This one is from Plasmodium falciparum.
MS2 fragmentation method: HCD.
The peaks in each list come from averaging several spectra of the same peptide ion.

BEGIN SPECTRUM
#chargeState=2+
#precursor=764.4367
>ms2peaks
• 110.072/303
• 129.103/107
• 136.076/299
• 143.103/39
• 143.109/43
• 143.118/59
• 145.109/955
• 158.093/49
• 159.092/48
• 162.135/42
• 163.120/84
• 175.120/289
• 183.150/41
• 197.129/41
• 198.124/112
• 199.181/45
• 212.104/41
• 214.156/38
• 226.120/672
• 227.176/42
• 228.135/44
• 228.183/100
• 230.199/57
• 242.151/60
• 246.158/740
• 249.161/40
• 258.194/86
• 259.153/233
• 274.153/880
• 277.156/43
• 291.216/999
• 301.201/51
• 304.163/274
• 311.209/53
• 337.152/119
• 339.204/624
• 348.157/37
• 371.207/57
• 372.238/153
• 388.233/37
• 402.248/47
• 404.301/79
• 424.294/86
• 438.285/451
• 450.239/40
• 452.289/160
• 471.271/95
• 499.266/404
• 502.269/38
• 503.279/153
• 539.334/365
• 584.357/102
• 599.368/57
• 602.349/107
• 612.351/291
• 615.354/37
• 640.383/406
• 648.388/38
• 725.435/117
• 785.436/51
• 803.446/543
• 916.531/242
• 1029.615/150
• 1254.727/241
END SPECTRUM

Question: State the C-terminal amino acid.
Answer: Lysine, K.

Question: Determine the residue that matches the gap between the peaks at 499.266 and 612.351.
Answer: A gap of 113.085 fits leucine or isoleucine (L/I), residue mass 113.084.

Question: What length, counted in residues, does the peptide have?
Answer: 10 amino acid residues.

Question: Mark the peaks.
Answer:
| m/z | ion |
|---|---|
| 291.216 | y1 |
| 438.285 | y2 |
| 539.334 | y3 |
| 640.383 | y4 |
| 803.446 | y5 |
| 916.531 | y6 |
| 1029.615 | y7 |
| 1254.727 | y9 |
| 274.153 | b1 |
| 371.207 | b2 |
| 499.266 | b3 |
| 612.351 | b4 |
| 725.435 | b5 |
| 785.436 | y5-H2O |
| 246.158 | a1 |
| 471.271 | a3 |
| 584.357 | a4 |
| 198.124 | internal PQ-CO |
| 199.181 | internal LI-CO |
| 214.156 | internal QL-CO |
| 226.120 | internal PQ |
| 227.176 | internal LI |
| 242.151 | internal QL |
| 249.161 | internal IY-CO |
| 277.156 | internal IY |
| 339.204 | internal PQL |
| 452.289 | internal PQLI |
| 615.354 | internal PQLIY |
| 136.076 | Imm-Y |
| 145.109 | tag ion |

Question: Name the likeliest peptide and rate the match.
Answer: [iTRAQ4plex]-EPQLIYTTFK[iTRAQ4plex] 0.99

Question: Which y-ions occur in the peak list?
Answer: y1, y2, y3, y4, y5, y6, y7 and y9.

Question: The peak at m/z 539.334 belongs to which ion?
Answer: You are looking at y3 at m/z 539.334, which corresponds to the last 3 residues (TFK), charge 1+.

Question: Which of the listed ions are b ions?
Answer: b1, b2, b3, b4 and b5.